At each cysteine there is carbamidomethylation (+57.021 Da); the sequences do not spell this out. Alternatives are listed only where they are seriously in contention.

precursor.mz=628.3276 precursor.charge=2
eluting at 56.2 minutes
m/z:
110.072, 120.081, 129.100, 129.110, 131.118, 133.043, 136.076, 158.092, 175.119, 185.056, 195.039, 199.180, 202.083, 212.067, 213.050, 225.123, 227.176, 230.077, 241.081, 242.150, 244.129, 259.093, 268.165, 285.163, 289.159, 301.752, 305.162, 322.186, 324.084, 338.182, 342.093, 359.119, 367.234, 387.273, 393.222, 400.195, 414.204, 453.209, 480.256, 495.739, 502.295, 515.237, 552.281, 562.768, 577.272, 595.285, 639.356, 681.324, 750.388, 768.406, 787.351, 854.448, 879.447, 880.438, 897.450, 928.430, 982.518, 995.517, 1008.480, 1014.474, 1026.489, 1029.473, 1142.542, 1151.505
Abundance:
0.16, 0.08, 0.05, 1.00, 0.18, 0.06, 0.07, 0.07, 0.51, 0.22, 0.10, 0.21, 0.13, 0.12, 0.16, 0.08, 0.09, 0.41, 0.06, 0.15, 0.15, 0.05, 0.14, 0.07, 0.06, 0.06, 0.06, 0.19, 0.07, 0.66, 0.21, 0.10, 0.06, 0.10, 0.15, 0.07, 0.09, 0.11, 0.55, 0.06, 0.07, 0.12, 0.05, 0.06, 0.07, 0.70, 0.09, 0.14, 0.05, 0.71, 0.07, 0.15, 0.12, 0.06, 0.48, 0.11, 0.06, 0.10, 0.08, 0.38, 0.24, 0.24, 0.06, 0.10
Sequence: ILTCEHDVLR
How sure: 99%
Formula: C53H90N16O17S | Theoretical neutral mass: 1254.6391 Da | Matched intensity: 24% | Cleavages seen: 8 of 9 | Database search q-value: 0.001 | Protein: Neutral cholesterol ester hydrolase 1 (NCEH1, Q6PIU2) | Location: 342-351 | Species: Homo sapiens | Neutral mass: 1254.641 Da | Cleavage: one end was not made by the enzyme | Order taken from the database: V8-L9
Ion assignments: 175.12 y1 | 387.27 y3 | 502.30 y4 | 639.36 y5 | 768.41 y6 | 928.43 y7 | 1029.47 y8 | 515.24 y8(2+) | 1142.54 y9 | 227.18 b2 | 158.09 y1-17 | 750.39 y6-18 | 199.18 a2 | 110.07 imm(H) | 133.04 imm(C(cam))

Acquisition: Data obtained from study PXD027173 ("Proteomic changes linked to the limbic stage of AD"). The sample derives from Homo sapiens. Postmortem brain regions affected in the limbic stage of Alzheimer's disease (Braak III-IV) were compared with control brains by global proteomics, acetylation stoichiometry and phosphoproteomics. The regions are total hippocampus, CA1, entorhinal cortex and perirhinal cortex. Only 7 runs are deposited here, all from Alzheimer's disease tissue, mostly phosphoproteome runs. The sample: material: brain tissue, entorhinal cortex; clinical group: Alzheimer's disease (Braak stage III-IV); extract: NAS-d3 chemical acetylation, unenriched peptides (global proteome and acetylome). Peptides were generated by digestion with trypsin. The instrument in this experiment was Q Exactive HF; ions were fragmented by HCD.